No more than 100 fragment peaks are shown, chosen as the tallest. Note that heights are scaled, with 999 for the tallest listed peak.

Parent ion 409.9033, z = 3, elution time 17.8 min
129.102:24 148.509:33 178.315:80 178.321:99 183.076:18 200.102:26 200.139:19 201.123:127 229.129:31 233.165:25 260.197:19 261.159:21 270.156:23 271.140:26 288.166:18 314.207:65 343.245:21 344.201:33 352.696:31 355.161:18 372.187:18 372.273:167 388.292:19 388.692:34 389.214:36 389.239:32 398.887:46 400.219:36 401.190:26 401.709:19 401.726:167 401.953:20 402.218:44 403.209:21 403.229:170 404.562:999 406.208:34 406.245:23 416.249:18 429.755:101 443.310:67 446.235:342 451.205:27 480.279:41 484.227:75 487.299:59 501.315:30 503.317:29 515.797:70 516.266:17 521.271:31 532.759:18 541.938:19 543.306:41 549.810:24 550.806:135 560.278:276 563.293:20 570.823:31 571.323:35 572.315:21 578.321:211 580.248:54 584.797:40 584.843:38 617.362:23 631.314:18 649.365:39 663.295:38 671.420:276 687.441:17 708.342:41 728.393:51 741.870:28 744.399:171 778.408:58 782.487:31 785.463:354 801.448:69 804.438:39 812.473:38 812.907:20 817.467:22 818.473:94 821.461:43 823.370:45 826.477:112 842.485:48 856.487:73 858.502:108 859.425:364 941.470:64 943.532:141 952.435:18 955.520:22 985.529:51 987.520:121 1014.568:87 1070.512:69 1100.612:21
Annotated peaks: 403.229 is c4; 826.477 is z7; 856.487 is c8; 728.393 is c7; 985.529 is c9; 402.218 is c4-H; 571.323 is z10++ isotope; 389.239 is y3; 570.823 is z10++; 501.315 is z4; 549.810 is c10++; 129.102 is y1-H2O; 955.520 is z8; 200.139 is b2; 260.197 is y2
Shortlist:
* AKGEDPLKELK: probable, 90%
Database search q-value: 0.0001
Precursor neutral mass: 1226.688 Da
Residues whose order the peaks leave open: D5-L7
Another precursor seems to contribute: QAATGNAIDKLK/3 at m/z 410.57, with 200.102 is b2; 271.140 is b3; 372.187 is b4; 388.292 is y3; 503.317 is y4; 687.441 is y6; 858.502 is y8

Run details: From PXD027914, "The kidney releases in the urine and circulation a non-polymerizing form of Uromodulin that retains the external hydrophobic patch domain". Enzymatic digestion was performed using trypsin. Dissociation method: EThcD.